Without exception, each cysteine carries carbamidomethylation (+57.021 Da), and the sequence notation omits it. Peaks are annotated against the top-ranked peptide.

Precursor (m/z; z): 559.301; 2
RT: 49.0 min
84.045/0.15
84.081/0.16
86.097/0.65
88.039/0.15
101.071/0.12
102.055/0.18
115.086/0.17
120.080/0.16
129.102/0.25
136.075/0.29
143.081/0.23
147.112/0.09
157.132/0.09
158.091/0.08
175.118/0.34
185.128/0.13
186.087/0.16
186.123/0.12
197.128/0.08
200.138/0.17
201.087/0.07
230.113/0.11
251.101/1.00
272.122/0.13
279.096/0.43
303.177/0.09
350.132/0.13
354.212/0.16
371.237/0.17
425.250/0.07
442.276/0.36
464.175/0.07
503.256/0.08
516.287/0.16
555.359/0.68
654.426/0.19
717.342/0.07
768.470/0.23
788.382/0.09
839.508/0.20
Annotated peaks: imm. L/I at 86.097 | a1 at 88.039 | imm. Y at 136.075 | int. IA-CO at 157.132 | y1-NH3 at 158.091 | y1 at 175.118 | int. IA at 185.128 | int. AN at 186.087 | int. PV at 197.128 | a2 at 251.101 | b2 at 279.096 | b3 at 350.132 | y3-NH3 at 354.212 | y3 at 371.237 | y4-NH3 at 425.250 | y4 at 442.276 | b4 at 464.175 | y5 at 555.359 | y6 at 654.426 | y7 at 768.470 | y8 at 839.508
Suggested sequence: DYANVIAPVR (99%)
Modifications: none; Matched intensity: 69%; Cleavages seen: 7 of 9; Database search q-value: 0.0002; Protein match: histidine kinase (NITMOv2_0569, A0A0K2G7U8); Residues: 489-498; Organism: Nitrospira moscoviensis

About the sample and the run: The sample material stems from Nitrospira moscoviensis. Conditions of this sample: run type: fraction series; strain: M-1; genome: NZ_CP011801.1; material: cells; medium: NOB mineral salts medium with nitrite; setting: membrane bioreactor, steady state; extract: soluble protein fraction, high pH reversed-phase fractionated; fraction: high pH fraction 3. For digestion, trypsin was used. Instrument of acquisition: Q Exactive.